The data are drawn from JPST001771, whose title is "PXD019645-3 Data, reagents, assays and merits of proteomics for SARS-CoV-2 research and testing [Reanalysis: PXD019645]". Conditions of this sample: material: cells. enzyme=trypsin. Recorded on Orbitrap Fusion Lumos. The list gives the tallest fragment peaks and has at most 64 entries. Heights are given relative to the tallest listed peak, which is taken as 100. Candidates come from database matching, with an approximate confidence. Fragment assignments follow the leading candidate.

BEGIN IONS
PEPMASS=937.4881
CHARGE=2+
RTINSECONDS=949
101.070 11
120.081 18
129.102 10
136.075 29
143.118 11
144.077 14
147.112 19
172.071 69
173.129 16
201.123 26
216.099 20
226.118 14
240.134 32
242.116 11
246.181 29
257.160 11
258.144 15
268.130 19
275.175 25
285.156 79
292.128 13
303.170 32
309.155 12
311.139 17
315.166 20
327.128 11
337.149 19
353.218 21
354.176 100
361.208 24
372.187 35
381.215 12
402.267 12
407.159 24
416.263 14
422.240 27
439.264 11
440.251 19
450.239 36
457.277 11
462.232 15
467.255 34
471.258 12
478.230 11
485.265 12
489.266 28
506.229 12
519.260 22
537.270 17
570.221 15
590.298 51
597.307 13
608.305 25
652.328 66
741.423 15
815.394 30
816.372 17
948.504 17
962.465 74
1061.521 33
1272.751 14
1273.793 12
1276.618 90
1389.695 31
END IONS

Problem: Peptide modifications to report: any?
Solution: No, none.

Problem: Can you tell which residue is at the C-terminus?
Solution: Residue: lysine (K).

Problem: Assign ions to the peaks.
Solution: 147.112 y1 +K | 246.181 y2 +V | 361.208 y3 +D | 489.266 y4 +Q | 652.328 y5 +Y | 815.394 y6 +Y | 962.465 y7 +F | 1061.521 y8 +V | 1276.618 y10 +SQ | 1389.695 y11 +I | 172.071 b2 +NG | 285.156 b3 +L | 372.187 b4 +S | 485.265 b5 +L | 129.102 y1-18 | 471.258 y4-18 | 268.130 b3-17 | 354.176 b4-18 | 467.255 b5-18 | 144.077 a2 | 257.160 a3 | 457.277 a5 | 173.129 LS-28 internal | 201.123 LS internal | 216.099 SQ internal | 240.134 GLS-18 internal | 258.144 GLS internal | 292.128 YQ internal | 311.139 FY internal | 315.166 SQV internal | 462.232 SQVF internal | 570.221 YYQD internal | 101.070 imm. Q | 120.081 imm. F | 136.075 imm. Y

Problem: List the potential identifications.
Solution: NGLSLISQVFYYQDVK
ID confidence: very strong, 99%